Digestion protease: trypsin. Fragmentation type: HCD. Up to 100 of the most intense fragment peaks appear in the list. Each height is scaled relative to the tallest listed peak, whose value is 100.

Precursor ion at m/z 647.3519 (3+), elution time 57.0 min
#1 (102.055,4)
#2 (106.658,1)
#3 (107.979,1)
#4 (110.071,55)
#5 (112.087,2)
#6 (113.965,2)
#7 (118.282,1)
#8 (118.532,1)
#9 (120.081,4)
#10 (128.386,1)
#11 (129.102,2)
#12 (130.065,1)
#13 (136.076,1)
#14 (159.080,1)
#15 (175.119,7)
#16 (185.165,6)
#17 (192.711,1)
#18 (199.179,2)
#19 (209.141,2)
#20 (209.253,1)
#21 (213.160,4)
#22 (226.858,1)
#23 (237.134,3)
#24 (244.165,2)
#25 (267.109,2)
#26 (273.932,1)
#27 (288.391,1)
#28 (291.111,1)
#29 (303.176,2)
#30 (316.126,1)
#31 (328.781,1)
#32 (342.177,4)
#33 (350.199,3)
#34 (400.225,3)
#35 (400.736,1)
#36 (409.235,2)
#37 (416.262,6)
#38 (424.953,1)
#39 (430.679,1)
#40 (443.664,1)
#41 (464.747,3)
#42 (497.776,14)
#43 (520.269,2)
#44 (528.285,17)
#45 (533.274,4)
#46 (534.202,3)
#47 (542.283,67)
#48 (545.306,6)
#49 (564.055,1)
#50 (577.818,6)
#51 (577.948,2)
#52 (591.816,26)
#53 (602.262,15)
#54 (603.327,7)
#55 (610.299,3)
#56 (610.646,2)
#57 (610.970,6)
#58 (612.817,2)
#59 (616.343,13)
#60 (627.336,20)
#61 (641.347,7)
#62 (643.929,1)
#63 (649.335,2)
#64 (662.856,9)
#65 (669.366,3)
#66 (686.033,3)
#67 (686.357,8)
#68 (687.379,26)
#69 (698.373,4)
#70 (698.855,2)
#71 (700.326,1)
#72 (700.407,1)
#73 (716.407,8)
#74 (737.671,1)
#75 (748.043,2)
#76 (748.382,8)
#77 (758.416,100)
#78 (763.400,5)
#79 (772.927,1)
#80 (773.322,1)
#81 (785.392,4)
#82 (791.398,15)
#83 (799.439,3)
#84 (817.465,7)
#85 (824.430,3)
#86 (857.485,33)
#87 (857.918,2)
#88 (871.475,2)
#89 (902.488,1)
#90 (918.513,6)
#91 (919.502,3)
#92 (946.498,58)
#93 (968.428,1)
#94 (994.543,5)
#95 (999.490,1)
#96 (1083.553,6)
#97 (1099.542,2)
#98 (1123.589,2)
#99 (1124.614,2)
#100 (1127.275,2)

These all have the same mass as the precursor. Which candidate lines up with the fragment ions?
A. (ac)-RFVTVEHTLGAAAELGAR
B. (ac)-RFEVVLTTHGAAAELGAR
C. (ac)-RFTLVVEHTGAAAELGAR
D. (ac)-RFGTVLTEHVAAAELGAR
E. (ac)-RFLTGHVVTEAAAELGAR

Answer: D

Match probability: 99%
Assigned peaks:
758.416  y8
542.283  b9²⁺
946.498  b8
110.071  imm. H
857.485  y9
687.379  y7
591.816  b10²⁺
627.336  b11²⁺
528.285  y5-NH3
497.776  y10²⁺
616.343  y6
662.856  b12²⁺
716.407  b6
817.465  b7
603.327  b5
641.347  parent-H2O³⁺
175.119  y1
1083.553  b9
416.262  y4
545.306  y5
185.165  int(VL-CO)
994.543  y10
213.160  int(VL)
533.274  b9-H2O²⁺
102.055  imm. E
698.373  b13²⁺
120.081  imm. F
350.199  b6-NH3²⁺
464.747  b8-H2O²⁺
799.439  b7-H2O
400.225  b7-H2O²⁺
237.134  int(HV)
669.366  y13²⁺
209.141  int(HV-CO)
871.475  y17²⁺
303.176  y3
267.109  int(EH)
612.817  y12²⁺
1123.589  y11
409.235  b7²⁺
112.087  imm. R-NH3